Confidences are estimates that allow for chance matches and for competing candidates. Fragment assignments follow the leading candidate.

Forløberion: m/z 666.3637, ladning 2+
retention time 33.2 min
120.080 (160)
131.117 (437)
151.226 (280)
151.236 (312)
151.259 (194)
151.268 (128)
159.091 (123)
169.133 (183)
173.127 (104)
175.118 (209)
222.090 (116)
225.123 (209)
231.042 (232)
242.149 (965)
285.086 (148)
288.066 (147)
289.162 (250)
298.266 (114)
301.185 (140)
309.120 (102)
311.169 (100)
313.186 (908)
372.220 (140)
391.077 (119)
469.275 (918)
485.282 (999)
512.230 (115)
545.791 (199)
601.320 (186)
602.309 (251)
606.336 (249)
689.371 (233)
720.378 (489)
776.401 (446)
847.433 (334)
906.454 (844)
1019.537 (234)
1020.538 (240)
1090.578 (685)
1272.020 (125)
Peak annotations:
301.185 y3+
372.220 y4+
469.275 y5+
606.336 y6+
720.378 y7+
906.454 y8+
1019.537 y9+
1090.578 y10+
545.791 y10++
242.149 b2+
313.186 b3+
225.123 b2-NH3+
159.091 W immonium
1020.538 y9+ iso1
Best hit: LQALWNHPAGPK (possible, 50%) / LQAIWNHPAGPK (possible, 50%)
Observed mass: 1330.713 Da

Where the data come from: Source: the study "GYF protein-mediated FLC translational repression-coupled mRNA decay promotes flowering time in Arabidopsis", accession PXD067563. Material from Arabidopsis thaliana was analysed. The peptides result from digestion with trypsin. Instrument = Orbitrap Eclipse; fragmentation = HCD.